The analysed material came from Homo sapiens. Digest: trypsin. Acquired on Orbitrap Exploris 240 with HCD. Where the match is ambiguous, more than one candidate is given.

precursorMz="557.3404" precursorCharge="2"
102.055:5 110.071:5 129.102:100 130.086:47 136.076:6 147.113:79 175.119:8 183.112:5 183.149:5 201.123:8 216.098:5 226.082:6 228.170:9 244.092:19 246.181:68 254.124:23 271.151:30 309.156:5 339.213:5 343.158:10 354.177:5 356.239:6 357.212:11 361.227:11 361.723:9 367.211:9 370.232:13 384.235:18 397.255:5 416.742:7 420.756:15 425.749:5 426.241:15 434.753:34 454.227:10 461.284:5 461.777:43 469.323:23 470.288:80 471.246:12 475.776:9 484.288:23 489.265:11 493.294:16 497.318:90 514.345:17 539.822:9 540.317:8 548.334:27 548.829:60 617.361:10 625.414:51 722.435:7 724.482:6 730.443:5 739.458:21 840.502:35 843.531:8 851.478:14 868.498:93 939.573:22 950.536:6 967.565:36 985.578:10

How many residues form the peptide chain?
Its length is 9 residues.

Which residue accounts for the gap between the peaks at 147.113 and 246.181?
The gap amounts to 99.068; the matching residue is valine (V) at residue mass 99.068.

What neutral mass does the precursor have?
Multiplying (m/z − 1.00728) by 2 gives a neutral mass of 1112.666 Da.

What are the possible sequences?
NRIIKNEVK
Chance of being right: 0.99

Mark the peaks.
y1-H2O = 129.102 | b7 = 868.498 | b4 = 497.318 | y1 = 147.113 | y2 = 246.181 | precursor-NH3 2+ = 548.829 | b5 = 625.414 | y1-NH3 = 130.086 | b8 = 967.565 | a7 = 840.502 | b7 2+ = 434.753 | b2 = 271.151 | precursor-H2O 2+ = 548.334 | b8 2+ = 484.288 | b2-NH3 = 254.124 | a4 = 469.323 | a8 = 939.573 | b6 = 739.458 | NE internal = 244.092 | b3 = 384.235 | b7-NH3 2+ = 426.241 | b7-NH3 = 851.478 | b6 2+ = 370.232 | b6-H2O 2+ = 361.227 | y3-H2O = 357.212 | y4 = 489.265 | y5 = 617.361 | NEV internal = 343.158 | b8-NH3 2+ = 475.776 | b3-NH3 = 367.211 | y2-H2O = 228.170 | y7 = 843.531 | b6-NH3 = 722.435 | b8-NH3 = 950.536 | a3 = 356.239 | NE-H2O internal = 226.082 | b7-H2O 2+ = 425.749 | y6 = 730.443 | immonium E = 102.055 | NE-CO internal = 216.098

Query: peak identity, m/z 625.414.
What appears at m/z 625.414 is b5, namely the first 5 residues (NRIIK), charge 1+.

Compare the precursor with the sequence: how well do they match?
That is an error of -0.3 ppm, since the calculated m/z is 557.3406.

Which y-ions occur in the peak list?
y1, y2, y4, y5, y6 and y7.

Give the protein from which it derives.
Large ribosomal subunit protein eL14 (RPL14, P50914), residues 120 to 128.